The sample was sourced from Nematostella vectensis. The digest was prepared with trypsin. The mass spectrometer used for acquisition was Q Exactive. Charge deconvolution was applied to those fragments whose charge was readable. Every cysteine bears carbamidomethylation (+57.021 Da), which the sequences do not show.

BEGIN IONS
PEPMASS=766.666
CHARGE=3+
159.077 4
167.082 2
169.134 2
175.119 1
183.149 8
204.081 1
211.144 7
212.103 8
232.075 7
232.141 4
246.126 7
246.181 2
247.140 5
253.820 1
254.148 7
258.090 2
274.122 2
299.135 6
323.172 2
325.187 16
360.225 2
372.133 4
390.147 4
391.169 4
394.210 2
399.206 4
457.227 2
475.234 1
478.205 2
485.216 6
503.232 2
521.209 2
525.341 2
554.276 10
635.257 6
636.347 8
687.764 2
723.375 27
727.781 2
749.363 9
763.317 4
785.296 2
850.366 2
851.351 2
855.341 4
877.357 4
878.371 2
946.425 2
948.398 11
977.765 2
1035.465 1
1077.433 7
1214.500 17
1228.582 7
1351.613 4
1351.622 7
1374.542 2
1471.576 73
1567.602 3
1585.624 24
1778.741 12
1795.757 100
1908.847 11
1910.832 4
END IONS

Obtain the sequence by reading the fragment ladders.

The precursor at m/z 766.666, charge 3+, has a neutral mass of 2296.976 Da.

y series, reading in from the C-terminus, initial value water plus a proton (19.018):
y1 175.119: +156.101 = R
y2 232.141: +57.022 = G
y4 521.209: +289.068 = tentatively C(+57.02) + E, order unknown
y ion 635.257: +114.048 = maybe N, or G + G
y ion 763.317: +128.060 = Q
y ion 877.357: +114.040 = N
y ion 948.398: +71.041 = A
y ion 1077.433: +129.035 = E
y ion 1214.500: +137.067 = H
y ion 1374.542: +160.042 = C(+57.02)
y ion 1471.576: +97.034 = P
y ion 1585.624: +114.048 = N
y ion 1795.757: +210.133 = tentatively L/I + P, order unknown
y ion 1908.847: +113.090 = L/I
End of the y ladder to MH+: 389.14 = residues left unassigned

b ladder from the N-terminus, baseline proton = 1.007:
b2 159.077: +158.070 = tentatively A + S, or G + T, order unknown
b4 390.147: +231.070 = tentatively A + C(+57.02), order unknown
b5 503.232: +113.085 = L/I

These singly charged ions give only part of the sequence: [158.070][231.070]L[210.133]NPCHEANQ[114.048][289.068]GR. L = Leu or Ile.

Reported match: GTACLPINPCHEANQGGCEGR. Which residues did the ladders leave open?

GT accounts for the 158.070 gap (calc. 158.069).
AC(cam) accounts for the 231.070 gap (calc. 231.068).
PI accounts for the 210.133 gap (calc. 210.137).
GG accounts for the 114.048 gap (calc. 114.043).
C(cam)E accounts for the 289.068 gap (calc. 289.073).
The whole peptide comes to 2296.974 Da, against 2296.976 measured.

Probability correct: 99%
Annotation: 175.119 y1; 232.141 y2; 521.209 y4; 635.257 y6; 763.317 y7; 877.357 y8; 948.398 y9; 1077.433 y10; 1214.500 y11; 1374.542 y12; 687.764 y12²⁺; 1471.576 y13; 1585.624 y14; 1795.757 y16; 1908.847 y17; 159.077 b2; 390.147 b4; 503.232 b5; 727.781 y13-NH3²⁺; 1567.602 y14-H2O; 1778.741 y16-NH3; 946.425 y17-NH3²⁺; 212.103 b3-H2O; 372.133 b4-H2O; 485.216 b5-H2O; 475.234 a5; 183.149 int(LP-CO); 204.081 int(AC-CO); 211.144 int(LP); 232.075 int(AC); 246.126 int(CL-CO); 258.090 int(PC); 274.122 int(CL); 325.187 int(PIN)